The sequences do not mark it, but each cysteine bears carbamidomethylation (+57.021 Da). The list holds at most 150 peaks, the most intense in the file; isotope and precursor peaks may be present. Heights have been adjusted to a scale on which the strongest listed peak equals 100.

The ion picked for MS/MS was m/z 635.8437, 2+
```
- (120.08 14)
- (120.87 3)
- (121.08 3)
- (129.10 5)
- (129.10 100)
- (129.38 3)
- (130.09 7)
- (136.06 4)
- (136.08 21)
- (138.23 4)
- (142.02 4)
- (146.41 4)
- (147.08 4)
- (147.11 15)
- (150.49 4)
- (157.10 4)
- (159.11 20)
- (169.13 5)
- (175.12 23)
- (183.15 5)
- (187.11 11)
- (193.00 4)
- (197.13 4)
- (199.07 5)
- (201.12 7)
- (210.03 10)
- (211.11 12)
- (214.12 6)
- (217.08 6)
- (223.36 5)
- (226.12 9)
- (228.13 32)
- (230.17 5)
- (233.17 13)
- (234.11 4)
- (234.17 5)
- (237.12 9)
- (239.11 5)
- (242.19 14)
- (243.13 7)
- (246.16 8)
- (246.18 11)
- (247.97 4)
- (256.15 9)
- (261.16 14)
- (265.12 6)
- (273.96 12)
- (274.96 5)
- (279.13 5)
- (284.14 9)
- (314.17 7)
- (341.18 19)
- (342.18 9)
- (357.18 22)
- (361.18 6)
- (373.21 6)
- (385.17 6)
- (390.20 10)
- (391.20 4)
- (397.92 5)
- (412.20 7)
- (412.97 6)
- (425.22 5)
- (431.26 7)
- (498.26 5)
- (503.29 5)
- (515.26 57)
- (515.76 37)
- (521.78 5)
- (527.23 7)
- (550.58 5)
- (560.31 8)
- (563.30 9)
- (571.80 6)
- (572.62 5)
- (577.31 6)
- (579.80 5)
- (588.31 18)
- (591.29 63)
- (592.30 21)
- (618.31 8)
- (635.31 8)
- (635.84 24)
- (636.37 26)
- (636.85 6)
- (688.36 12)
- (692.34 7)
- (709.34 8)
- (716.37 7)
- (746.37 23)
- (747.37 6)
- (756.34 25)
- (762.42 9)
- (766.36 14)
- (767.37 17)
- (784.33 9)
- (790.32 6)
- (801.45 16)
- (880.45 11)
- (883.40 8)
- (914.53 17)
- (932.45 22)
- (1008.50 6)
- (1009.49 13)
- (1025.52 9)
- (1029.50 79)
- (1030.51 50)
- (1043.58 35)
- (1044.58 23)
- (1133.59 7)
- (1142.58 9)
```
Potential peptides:
1) KLPWQDQEVK [0.99]
Mods: none; Elemental formula: C58H91N15O17; Calculated monoisotopic mass: 1269.6717 Da; Precursor error: +0.9 ppm; Protein's organism: Homo sapiens; Precursor neutral mass: 1269.673 Da
Matched peaks:
  147.11 y1
  246.18 y2
  503.29 y4
  618.31 y5
  746.37 y6
  932.45 y7
  1029.50 y8
  515.26 y8 2+
  1142.58 y9
  571.80 y9 2+
  242.19 b2
  1025.52 b8
  129.10 y1-H2O
  130.09 y1-NH3
  635.84 prec 2+
  357.18 internal QEV
  412.20 internal PWQ
  527.23 internal PWQD
  784.33 internal PWQDQE
  515.76 y8 2+ isotope
  747.37 y6 isotope
  1030.51 y8 isotope

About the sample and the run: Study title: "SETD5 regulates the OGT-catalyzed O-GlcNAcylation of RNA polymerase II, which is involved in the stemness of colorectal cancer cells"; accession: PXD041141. The sample under study is from Homo sapiens. Conditions of this sample: strain: HEK293T; material: cells, anti-FLAG immunoprecipitate (SETD5 gel band); genotype: Flag-SETD5 and OGT overexpression; treatment: Thiamet-G (OGA inhibitor); extract: anti-FLAG immunoprecipitation, in-gel tryptic digest. For digestion, trypsin was used. These are HCD spectra acquired on Orbitrap Fusion Lumos.